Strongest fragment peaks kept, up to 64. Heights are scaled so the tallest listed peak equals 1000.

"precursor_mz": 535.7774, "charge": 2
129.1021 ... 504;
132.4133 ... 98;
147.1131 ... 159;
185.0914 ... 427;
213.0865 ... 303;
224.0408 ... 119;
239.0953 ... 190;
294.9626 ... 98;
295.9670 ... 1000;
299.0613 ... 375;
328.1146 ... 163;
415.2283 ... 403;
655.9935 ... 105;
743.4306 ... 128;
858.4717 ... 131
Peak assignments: 147.1131 = y(1) +K; 415.2283 = y(4) +PGN; 743.4306 = y(7) +SIK; 858.4717 = y(8) +D; 213.0865 = b(2) +DP; 328.1146 = b(3) +D; 129.1021 = y(1)-18; 185.0914 = a(2)
Potential peptides:
#1 DPDSIKPGNK - good
Chemical formula: C45H75N13O17; Calculated mass: 1069.5404 Da; Bonds covered: 4 of 9; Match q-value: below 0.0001; Source protein: Cytochrome c oxidase subunit 2 (ctaC, P24011); Species: Bacillus subtilis; Order taken from the database: D1-P2, S4-K6, P7-N9

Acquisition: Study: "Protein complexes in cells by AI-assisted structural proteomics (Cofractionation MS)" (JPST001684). Sample source (organism): Bacillus subtilis subsp. subtilis str. 168. Experimental condition: strain: 168. Enzyme used for proteolysis: trypsin. Instrument = Q Exactive.